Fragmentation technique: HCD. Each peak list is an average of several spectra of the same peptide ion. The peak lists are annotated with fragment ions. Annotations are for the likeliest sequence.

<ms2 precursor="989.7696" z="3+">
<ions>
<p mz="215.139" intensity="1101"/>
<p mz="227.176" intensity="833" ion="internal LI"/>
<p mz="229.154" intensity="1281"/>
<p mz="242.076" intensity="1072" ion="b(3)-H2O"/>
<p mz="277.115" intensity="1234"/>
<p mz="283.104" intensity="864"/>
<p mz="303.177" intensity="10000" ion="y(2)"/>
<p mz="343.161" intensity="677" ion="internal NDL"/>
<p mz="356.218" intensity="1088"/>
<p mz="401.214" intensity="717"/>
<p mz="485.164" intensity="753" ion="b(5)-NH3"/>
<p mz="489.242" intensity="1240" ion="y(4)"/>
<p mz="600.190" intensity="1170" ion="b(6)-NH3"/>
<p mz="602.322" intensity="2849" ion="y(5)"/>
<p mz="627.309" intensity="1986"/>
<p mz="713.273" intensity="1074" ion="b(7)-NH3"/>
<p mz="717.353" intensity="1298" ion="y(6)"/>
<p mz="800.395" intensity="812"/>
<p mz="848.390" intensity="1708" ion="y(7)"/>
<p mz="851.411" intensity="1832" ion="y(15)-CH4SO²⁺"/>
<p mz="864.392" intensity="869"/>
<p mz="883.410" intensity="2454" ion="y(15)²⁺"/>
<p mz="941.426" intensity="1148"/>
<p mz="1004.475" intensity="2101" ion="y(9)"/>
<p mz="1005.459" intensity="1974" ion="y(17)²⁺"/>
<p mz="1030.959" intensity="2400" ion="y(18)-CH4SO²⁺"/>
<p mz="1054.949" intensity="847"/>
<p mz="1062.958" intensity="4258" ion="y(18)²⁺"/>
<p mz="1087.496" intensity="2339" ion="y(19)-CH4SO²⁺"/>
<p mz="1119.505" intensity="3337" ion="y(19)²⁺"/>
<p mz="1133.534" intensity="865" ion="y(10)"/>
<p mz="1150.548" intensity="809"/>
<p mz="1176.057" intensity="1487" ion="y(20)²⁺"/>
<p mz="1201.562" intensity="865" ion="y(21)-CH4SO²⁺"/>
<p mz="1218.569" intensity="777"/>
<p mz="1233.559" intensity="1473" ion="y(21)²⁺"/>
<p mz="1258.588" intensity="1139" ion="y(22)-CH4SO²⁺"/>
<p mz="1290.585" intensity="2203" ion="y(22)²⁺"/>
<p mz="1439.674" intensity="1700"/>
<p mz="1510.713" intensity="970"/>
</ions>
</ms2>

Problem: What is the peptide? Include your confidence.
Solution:
* DSGQNDLIDEDTRDM[Oxidation]LEGVMDIADQR [99%]